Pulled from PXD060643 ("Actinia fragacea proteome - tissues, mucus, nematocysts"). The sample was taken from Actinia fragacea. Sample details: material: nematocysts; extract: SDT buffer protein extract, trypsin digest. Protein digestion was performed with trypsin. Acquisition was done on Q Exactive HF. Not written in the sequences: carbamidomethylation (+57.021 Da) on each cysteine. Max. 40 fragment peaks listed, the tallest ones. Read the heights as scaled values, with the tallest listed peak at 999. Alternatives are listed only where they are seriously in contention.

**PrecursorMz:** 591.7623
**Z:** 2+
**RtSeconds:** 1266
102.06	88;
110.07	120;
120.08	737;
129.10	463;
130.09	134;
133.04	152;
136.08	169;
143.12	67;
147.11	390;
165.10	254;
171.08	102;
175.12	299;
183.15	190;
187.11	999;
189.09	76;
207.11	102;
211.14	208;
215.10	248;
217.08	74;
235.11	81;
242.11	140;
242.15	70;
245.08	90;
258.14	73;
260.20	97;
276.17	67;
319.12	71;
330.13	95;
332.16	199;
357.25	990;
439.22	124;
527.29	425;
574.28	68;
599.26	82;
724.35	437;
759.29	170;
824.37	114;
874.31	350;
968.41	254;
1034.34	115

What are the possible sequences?
DVDEPSTYEK
Estimated confidence: high, 99%

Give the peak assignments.
147.11 (y1), 439.22 (y3), 724.35 (y6), 968.41 (y8), 215.10 (b2), 330.13 (b3), 129.10 (y1-H2O), 130.09 (y1-NH3), 258.14 (y2-H2O), 187.11 (a2), 102.06 (imm E), 136.08 (imm Y)

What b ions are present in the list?
b2 and b3.

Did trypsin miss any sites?
The peptide contains none.